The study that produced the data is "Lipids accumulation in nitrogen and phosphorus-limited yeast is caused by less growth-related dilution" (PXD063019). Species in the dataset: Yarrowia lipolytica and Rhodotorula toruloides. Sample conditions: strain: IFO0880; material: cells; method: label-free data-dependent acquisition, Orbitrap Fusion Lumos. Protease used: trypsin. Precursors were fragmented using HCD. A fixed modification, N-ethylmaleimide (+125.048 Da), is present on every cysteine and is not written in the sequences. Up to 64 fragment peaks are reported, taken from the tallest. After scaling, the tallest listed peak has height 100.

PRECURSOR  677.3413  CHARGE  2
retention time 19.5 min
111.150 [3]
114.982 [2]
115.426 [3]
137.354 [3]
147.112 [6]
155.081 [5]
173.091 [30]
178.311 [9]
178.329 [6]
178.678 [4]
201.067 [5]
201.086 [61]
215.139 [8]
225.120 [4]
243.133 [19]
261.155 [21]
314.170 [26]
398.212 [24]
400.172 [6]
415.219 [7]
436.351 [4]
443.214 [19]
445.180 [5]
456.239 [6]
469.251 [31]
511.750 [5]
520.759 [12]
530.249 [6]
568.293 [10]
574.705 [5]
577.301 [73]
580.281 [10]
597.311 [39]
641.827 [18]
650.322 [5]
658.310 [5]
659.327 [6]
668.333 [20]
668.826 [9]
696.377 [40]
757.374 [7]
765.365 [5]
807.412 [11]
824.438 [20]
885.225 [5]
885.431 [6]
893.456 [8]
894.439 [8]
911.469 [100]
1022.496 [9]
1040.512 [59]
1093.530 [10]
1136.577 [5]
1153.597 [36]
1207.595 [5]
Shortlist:
* AELESQVQAHNK | 0.99
Mods: none; Elemental formula: C56H92N18O21; Calculated mass: 1352.6684 Da; Mass error: -0.3 ppm; Share of listed intensity explained: 90%; Measured neutral mass: 1352.668 Da
Peak annotations: y1 = 147.112, a2 = 173.091, b2 = 201.086, internal EL-28 = 215.139, internal EL = 243.133, y2 = 261.155, b3 = 314.170, y3 = 398.212, a4 = 415.219, b4 = 443.214, y8^2+ = 456.239, y4 = 469.251, y9-18^2+ = 511.750, y9^2+ = 520.759, b5 = 530.249, y10-18^2+ = 568.293, y10^2+ = 577.301, y5-17 = 580.281, y5 = 597.311, y11^2+ = 641.827, b6 = 658.310, parent-18^2+ = 668.333, parent-17^2+ = 668.826, y6 = 696.377, b7 = 757.374, y7-17 = 807.412, y7 = 824.438, b8 = 885.431, y8-18 = 893.456, y8-17 = 894.439, y8 = 911.469, y9-18 = 1022.496, y9 = 1040.512, b10 = 1093.530, y10-17 = 1136.577, y10 = 1153.597